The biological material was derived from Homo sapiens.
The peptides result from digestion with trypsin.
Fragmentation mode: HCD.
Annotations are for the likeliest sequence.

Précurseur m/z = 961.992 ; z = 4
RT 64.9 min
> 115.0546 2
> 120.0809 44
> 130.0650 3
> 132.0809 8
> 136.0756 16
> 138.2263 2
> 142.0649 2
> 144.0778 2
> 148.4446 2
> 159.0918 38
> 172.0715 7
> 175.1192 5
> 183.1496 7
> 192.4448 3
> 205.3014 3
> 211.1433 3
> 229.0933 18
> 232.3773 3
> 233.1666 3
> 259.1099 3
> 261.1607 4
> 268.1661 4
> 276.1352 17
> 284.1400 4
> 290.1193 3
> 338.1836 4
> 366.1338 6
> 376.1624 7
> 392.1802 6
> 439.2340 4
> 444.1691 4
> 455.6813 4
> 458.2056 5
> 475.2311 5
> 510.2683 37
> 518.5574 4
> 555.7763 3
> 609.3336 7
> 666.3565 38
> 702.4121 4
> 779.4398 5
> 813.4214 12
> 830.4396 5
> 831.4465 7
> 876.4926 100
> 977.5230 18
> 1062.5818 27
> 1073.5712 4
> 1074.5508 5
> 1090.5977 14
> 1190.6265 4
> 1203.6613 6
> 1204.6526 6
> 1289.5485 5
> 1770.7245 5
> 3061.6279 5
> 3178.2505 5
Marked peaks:
  175.1192 y1
  338.1836 y2
  439.2340 y3
  510.2683 y4
  609.3336 y5
  666.3565 y6
  779.4398 y7
  876.4926 y8
  1062.5818 y9
  1190.6265 y10
  172.0715 b2
  229.0933 b3
  376.1624 b4
  475.2311 b5
  830.4396 b8
  977.5230 b9
  1090.5977 b10
  1203.6613 b11
  458.2056 b5-17
  813.4214 b8-17
  1073.5712 b10-17
  144.0778 a2
  183.1496 int(PL-28)
  211.1433 int(PL)
  233.1666 int(LF-28)
  261.1607 int(LF)
  268.1661 int(PLG)
  276.1352 int(FQ)
  284.1400 int(PW)
  392.1802 int(IYD)
  120.0809 imm. F
  136.0756 imm. Y
  159.0918 imm. W
  831.4465 b8 M+1
Proposed sequence: NGGFVELLFIIYDSPWINDVDVFQWPLGVATYR as its M+1 isotope
Confidence: 0.90
Other contenders: none in contention
Modified residues: none | Monoisotopic mass: 3842.9348 Da | Explained intensity: 84% | Cleavages seen: 18 of 32 | From protein: Ribitol-5-phosphate xylosyltransferase 1 (RXYLT1, Q9Y2B1) | Position in protein: 218-250 | Organism: Homo sapiens | Precursor neutral mass: 3843.939 Da (M+1 peak)